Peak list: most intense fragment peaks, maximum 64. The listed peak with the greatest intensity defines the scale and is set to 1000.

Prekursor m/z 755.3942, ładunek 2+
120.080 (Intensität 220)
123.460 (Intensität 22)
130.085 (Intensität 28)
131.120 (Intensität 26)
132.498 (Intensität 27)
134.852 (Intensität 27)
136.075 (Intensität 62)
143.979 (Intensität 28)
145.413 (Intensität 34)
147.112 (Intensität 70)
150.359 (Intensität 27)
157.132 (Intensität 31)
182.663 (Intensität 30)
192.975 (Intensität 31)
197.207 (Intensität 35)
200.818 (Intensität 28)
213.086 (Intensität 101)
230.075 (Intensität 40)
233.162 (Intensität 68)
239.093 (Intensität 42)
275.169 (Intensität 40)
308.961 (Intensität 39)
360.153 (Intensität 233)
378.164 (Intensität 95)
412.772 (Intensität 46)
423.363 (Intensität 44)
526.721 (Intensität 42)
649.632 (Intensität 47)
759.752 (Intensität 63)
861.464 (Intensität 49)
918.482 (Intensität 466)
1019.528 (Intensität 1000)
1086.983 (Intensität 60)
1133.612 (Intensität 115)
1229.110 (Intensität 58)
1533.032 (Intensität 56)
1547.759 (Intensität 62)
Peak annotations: 120.080 [imm. F], 130.085 [y(1)-NH3], 147.112 [y(1)], 213.086 [b(2)-H2O], 275.169 [y(2)], 360.153 [b(3)-H2O], 378.164 [b(3)], 861.464 [y(8)], 918.482 [y(9)], 1019.528 [y(10)]
Plausible peptides:
#1 ETFITGGTLDSIQK [fairly confident, 90%]
Elemental formula: C66H108N16O24 | Calculated mass: 1508.7722 Da | Mass error: +1.1 ppm | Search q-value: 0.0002 | Observed mass: 1508.774 Da | Stretches of unproven order: E1-F3, G7-I12

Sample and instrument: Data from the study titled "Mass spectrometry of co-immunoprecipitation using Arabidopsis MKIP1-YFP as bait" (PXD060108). The biological material was derived from Arabidopsis thaliana. Sample details: strain: Col-0; extract: anti-YFP co-immunoprecipitate. Proteolytic enzyme: trypsin. The instrument used was Q Exactive. Where isotope peaks gave a fragment's charge, it was converted to its singly charged m/z.